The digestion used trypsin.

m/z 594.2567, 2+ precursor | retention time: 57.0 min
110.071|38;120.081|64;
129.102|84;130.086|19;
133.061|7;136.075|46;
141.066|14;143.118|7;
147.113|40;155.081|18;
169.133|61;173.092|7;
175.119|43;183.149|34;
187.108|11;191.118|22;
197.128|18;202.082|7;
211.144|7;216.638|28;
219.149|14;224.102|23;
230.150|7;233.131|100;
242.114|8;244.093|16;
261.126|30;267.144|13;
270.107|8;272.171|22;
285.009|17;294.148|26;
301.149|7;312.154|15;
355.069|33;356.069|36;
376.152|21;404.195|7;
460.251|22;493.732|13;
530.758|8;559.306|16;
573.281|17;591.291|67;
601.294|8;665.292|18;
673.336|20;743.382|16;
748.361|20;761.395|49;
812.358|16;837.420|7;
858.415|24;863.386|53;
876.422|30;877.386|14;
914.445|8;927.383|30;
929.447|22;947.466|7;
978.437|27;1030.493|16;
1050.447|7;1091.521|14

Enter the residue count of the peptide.
A total of 9 residues.

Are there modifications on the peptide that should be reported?
Yes, it has oxidation on M1 and oxidation on M8.

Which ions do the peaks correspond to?
233.131 a2+
129.102 y1-H2O+
120.081 immonium F
863.386 y7-CH4SO+
147.113 y1+
927.383 y7+
261.126 b2+
294.148 y2+
376.152 b3+
748.361 y6-CH4SO+
130.086 y1-NH3+
197.128 b2-CH4SO+
665.292 y5+
812.358 y6+
312.154 b3-CH4SO+
601.294 y5-CH4SO+
230.150 y2-CH4SO+
404.195 y3-H2O+

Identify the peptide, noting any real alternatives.
  M[+15.9949]LDFNEQM[+15.9949]K: very high, 99%

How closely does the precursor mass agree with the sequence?
From the calculated m/z, 594.2572, an error of -0.8 ppm follows.